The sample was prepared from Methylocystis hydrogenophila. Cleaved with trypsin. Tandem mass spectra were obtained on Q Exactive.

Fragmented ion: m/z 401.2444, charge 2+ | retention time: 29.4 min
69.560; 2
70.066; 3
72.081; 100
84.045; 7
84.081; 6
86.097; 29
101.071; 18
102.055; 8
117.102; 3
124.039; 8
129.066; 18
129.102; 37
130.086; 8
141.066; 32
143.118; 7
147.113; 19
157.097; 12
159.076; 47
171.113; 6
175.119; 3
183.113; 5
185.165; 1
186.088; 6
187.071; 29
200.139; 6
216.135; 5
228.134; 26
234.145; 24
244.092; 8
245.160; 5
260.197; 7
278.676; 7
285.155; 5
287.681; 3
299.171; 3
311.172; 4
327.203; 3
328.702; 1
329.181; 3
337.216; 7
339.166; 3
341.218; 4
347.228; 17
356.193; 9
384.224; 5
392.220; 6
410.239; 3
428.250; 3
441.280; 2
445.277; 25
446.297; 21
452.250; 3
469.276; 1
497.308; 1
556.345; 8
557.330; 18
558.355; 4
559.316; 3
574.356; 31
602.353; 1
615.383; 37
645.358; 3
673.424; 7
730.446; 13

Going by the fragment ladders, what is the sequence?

A neutral mass of 800.474 Da follows from the precursor at m/z 401.2444 with charge 2+.

y-ion ladder, read starting at the C-terminus, from H2O plus a proton (19.018):
y1 147.113: +128.095 = K
y2 234.145: +87.032 = S
y3 347.228: +113.083 = L/I
y4 446.297: +99.069 = V
y5 574.356: +128.059 = Q
y6 673.424: +99.068 = V
y7 730.446: +57.022 = G
From the final y ion to the whole peptide (MH+): 71.04 = A

b ladder, starting at 1.007 for a proton, read from the N-terminus:
b ion 129.066: +128.059 = a mass that would fit Q, or A + G
b ion 228.134: +99.068 = V
b ion 356.193: +128.059 = Q

Calculated mass 800.476 Da; matched peptide AGVQVLSK. Telling L from I takes more than these masses.

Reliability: high
Ion assignments: 72.081: immonium V, 84.045: immonium Q-NH3, 84.081: immonium K-NH3, 86.097: immonium L/I, 101.071: a2, 129.066: b2, 129.102: y1-H2O, 130.086: y1-NH3, 147.113: y1, 157.097: int GV, 200.139: a3, 216.135: y2-H2O, 228.134: b3, 234.145: y2, 278.676: y5-H2O(2+), 285.155: int GVQ, 287.681: y5(2+), 327.203: int VQV, 328.702: y6-NH3(2+), 337.216: y6(2+), 339.166: b4-NH3, 341.218: int QVL, 347.228: y3, 356.193: b4, 384.224: int GVQV, 428.250: int QVLS, 446.297: y4, 556.345: y5-H2O, 557.330: y5-NH3, 574.356: y5, 673.424: y6, 730.446: y7